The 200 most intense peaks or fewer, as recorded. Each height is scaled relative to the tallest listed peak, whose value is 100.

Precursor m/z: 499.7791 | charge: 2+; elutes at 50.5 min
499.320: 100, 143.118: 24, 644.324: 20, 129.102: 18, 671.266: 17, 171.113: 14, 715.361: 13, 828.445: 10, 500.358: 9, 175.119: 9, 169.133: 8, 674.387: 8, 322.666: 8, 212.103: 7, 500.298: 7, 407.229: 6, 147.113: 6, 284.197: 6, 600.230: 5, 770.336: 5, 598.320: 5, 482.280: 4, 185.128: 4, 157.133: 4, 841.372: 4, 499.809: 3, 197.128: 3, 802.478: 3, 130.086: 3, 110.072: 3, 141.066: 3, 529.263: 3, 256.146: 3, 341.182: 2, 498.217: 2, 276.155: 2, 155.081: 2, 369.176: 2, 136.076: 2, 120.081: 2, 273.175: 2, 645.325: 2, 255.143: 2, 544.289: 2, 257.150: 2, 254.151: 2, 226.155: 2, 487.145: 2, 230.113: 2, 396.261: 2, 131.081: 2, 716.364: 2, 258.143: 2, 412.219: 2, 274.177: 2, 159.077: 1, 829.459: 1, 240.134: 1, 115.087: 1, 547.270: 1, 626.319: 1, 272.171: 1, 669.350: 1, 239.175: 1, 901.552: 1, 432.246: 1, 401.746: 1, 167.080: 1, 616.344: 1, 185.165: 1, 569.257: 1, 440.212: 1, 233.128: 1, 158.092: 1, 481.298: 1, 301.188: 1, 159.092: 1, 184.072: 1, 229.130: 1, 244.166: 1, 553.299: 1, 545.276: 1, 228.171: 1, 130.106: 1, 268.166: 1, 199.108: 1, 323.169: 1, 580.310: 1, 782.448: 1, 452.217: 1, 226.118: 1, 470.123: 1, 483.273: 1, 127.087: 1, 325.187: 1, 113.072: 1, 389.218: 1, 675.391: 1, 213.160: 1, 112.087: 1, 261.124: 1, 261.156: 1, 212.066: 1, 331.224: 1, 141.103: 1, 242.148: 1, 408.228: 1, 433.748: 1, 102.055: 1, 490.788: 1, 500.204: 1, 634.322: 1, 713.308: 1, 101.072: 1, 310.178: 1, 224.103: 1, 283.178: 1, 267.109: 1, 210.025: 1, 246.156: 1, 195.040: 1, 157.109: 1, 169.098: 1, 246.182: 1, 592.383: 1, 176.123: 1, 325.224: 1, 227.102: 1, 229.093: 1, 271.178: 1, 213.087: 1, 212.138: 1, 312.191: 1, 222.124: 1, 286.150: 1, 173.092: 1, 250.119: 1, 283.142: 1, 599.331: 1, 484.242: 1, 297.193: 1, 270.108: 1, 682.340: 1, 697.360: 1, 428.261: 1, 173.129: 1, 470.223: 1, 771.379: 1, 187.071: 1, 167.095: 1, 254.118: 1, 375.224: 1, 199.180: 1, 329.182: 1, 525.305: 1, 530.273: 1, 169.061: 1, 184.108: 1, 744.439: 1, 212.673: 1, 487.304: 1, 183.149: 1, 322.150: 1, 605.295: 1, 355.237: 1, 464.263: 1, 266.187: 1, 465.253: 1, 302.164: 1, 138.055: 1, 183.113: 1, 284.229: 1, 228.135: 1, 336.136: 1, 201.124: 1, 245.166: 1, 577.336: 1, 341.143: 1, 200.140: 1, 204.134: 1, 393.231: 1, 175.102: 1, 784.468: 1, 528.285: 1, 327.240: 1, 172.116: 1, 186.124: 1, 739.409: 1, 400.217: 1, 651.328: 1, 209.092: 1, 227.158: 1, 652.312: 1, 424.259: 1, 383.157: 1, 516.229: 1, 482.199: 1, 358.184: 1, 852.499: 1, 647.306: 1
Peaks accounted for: y1 (147.11), y2 (276.16), y3 (375.22), y4 (432.25), y5 (547.27), y6 (644.32), y6^2+ (322.67), y7 (715.36), y7^2+ (358.18), y8 (828.45), y9^2+ (464.26), b2 (171.11), b3 (284.20), b4 (355.24), y1-18 (129.10), y1-17 (130.09), y2-18 (258.14), y5-18 (529.26), y6-18 (626.32), b3-18 (266.19), a2 (143.12), a4 (327.24), int. PS(+27.99)G (270.11), int. APS(+27.99)G (341.14), int. PS(+27.99)GV (369.18), int. PS(+27.99)GVE (498.22), imm(E) (102.06), y1-18 isotope (130.11), b2 isotope (172.12), y6^2+ isotope (323.17), y6 isotope (645.33), y7 isotope (716.36)
Best match: AVIAPS(+27.99)GVEK, 90%
Modifications: formylation on S6; Elemental formula: C44H75N11O15; Monoisotopic mass: 997.5444 Da; Precursor error: -0.8 ppm; Intensity explained: 30%; Bond coverage: 9 of 9; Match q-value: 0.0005; Source protein: NADH dehydrogenase [ubiquinone] 1 beta subcomplex subunit 11, mitochondrial (Ndufb11, O09111); Protein positions: 34-43; Species: Mus musculus

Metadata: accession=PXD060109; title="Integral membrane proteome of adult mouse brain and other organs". The sample originates from Mus musculus. The sample: genotype: wild type; material: heart; extract: integral membrane fraction (carbonate-extracted); time: adult. Protein cleavage by trypsin.